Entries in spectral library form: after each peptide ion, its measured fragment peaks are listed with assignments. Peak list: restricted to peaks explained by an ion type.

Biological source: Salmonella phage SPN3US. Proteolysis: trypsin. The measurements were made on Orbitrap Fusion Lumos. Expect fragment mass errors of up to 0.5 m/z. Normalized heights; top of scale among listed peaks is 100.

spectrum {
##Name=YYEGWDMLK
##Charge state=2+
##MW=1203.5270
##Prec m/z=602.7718
129.11   11 y1-H2O
147.14   15 y1
159.14   7 imm W
242.15   4 y2-H2O
260.19   12 y2
299.15   100 a2
327.14   18 b2
391.25   15 y3
488.19   8 y4-H2O
506.24   13 y4
692.37   6 y5
732.37   4 y6-NH3
749.35   36 y6
750.35   5 y6 isotope
860.37   15 y7-H2O
878.34   49 y7
879.33   7 y7 isotope
1041.39   18 y8
}
Estimated probability: 0.99